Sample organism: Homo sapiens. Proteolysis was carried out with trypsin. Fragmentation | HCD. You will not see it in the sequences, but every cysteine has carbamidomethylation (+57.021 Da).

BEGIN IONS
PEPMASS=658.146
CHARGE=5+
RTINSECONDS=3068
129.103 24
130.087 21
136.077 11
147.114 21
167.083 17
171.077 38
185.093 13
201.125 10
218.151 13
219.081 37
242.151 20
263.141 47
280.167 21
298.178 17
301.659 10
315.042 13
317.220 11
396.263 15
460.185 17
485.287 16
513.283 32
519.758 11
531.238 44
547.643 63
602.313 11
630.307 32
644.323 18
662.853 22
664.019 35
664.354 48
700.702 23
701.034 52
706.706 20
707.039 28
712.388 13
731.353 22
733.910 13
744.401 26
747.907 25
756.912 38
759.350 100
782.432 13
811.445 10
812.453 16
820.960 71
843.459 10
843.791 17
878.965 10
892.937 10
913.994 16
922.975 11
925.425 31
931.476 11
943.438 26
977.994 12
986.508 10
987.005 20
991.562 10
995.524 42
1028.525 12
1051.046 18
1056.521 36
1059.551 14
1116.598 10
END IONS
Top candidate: DMQRVEPSLLQYADWRGHLFLREEVAK
Estimated confidence: 0.99
Other candidates: none found
Calculated mass: 3285.6717 Da
Intensity explained: 69%
Taxon: Homo sapiens
Measured neutral mass: 3285.694 Da
Identified fragments:
129.103: y1-H2O
130.087: y1-NH3
136.077: imm(Y)
147.114: y1
167.083: int PS-H2O
185.093: int PS
201.125: y2-NH3
218.151: y2
219.081: a2
242.151: int LQ
280.167: int PSL-H2O
298.178: int PSL
317.220: y3
513.283: int QRVE
519.758: b9-H2O 2+
531.238: b4
547.643: y13 3+
602.313: a5
630.307: b5
664.019: y16 3+
664.354: y16 3+ iso1
706.706: y17 3+
707.039: y17 3+ iso1
731.353: a6
744.401: y18 3+
759.350: b6
812.453: y13-NH3 2+
820.960: y13 2+
843.459: y21 3+
843.791: y21 3+ iso1
913.994: y15 2+
925.425: b8-H2O
943.438: b8
987.005: y16-NH3 2+
991.562: y8
995.524: y16 2+
1028.525: a9
1051.046: y17-NH3 2+
1056.521: b9
1059.551: y17 2+